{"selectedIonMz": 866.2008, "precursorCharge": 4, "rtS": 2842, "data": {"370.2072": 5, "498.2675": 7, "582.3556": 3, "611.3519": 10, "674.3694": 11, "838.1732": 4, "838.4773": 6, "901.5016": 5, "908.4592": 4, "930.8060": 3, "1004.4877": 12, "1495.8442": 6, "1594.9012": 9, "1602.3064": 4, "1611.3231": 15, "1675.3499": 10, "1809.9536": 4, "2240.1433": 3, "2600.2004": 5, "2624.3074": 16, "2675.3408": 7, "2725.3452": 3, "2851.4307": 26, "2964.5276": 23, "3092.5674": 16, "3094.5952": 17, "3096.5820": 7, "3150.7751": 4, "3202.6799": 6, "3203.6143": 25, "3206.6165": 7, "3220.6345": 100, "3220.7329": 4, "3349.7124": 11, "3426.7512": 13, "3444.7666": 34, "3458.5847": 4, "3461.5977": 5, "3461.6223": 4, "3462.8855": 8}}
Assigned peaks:
ion	m/z
y6	674.3694
y8	901.5016
y23	2624.3074
y24^3+	908.4592
y25	2851.4307
y26	2964.5276
y27	3092.5674
y28	3220.6345
b3	370.2072
b4	498.2675
b5	611.3519
b7	838.4773
b19	2240.1433
b23	2675.3408
y28-17	3203.6143
y28-17^2+	1602.3064
Assignment: LQQQIQVGNDWTNKPVKFDYSANIADEVIK
Probability correct: 90%
Modified residues: none
Share of listed intensity explained: 58%
Backbone bonds with an ion: 10 of 29
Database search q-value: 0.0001
Observed mass: 3460.774 Da

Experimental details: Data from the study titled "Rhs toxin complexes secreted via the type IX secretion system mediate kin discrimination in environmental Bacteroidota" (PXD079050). The analysed material came from Chryseobacterium nematophagum. The sample: material: culture supernatant (secreted proteins); genotype: wild type; time: overnight culture; extract: TCA precipitation. The peptides come from proteins digested with trypsin. MS used: timsTOF HT.